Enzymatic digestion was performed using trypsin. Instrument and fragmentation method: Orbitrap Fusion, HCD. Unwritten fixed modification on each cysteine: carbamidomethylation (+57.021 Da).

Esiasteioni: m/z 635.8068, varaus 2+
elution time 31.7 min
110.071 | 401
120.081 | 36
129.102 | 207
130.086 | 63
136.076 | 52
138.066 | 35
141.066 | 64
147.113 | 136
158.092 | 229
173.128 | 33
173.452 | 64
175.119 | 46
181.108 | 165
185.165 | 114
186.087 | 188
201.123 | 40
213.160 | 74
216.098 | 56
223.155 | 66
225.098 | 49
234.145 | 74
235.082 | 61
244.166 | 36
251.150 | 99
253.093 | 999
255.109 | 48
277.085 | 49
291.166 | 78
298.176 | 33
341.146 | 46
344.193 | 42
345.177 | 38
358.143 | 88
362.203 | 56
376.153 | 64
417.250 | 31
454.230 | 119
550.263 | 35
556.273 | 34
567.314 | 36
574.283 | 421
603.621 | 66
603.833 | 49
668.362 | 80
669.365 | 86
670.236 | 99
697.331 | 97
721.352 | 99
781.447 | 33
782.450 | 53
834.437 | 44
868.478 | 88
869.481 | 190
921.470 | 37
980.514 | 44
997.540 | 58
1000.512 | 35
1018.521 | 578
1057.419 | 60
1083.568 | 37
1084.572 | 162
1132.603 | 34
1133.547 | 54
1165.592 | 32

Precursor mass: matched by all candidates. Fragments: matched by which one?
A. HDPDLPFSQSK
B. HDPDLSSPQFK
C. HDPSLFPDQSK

Pick C, HDPSLFPDQSK. b and y ions matched in the spectrum: 7 for A, 5 for B and 12 for C.

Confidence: very high
Ion assignments: 147.113 = y(1), 234.145 = y(2), 362.203 = y(3), 574.283 = y(5), 721.352 = y(6), 834.437 = y(7), 921.470 = y(8), 1018.521 = y(9), 1133.547 = y(10), 253.093 = b(2), 550.263 = b(5), 697.331 = b(6), 129.102 = y(1)-H2O, 130.086 = y(1)-NH3, 344.193 = y(3)-H2O, 345.177 = y(3)-NH3, 556.273 = y(5)-H2O, 1000.512 = y(9)-H2O, 235.082 = b(2)-H2O, 225.098 = a(2), 173.128 = int. SL-CO, 201.123 = int. SL, 216.098 = int. QS, 298.176 = int. PSL, 341.146 = int. PDQ, 110.071 = imm. H, 120.081 = imm. F
Apparently also in the isolation window: NASQSITIYGSK (2+), giving 186.087 = b(2), 291.166 = y(3), 454.230 = y(4), 567.314 = y(5), 668.362 = y(6), 781.447 = y(7), 868.478 = y(8), 1083.568 = y(10)